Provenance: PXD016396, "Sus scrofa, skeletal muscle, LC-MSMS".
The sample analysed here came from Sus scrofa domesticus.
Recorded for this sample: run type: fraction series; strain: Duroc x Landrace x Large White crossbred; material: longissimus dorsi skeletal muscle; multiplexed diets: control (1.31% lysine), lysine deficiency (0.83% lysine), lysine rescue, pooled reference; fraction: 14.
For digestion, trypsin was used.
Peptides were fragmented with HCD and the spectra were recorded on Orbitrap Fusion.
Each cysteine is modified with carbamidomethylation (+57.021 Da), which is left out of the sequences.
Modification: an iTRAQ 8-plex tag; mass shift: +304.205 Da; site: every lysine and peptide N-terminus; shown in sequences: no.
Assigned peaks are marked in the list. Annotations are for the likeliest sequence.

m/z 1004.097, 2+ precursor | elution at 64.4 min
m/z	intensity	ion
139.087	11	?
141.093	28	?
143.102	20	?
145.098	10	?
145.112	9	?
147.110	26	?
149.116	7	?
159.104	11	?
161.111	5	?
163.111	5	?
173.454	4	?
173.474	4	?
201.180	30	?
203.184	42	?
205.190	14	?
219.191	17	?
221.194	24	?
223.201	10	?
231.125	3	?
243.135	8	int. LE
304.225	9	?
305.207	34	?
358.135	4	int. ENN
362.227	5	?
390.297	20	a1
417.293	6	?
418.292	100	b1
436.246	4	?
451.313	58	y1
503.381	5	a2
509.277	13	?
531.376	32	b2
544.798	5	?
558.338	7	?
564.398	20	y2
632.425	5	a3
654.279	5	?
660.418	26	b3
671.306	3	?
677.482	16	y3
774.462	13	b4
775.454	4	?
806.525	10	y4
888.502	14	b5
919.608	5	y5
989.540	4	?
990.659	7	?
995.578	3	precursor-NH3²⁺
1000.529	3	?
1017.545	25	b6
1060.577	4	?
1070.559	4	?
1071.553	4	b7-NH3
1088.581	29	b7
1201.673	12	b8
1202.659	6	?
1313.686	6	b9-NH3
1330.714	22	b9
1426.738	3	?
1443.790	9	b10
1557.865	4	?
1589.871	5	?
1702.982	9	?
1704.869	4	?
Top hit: ILENNEALELLK
Conf.: near certain, 99%
Mods: only the fixed ones; Calculated mass: 2006.1873 Da; Peptide ends: one end was not made by the enzyme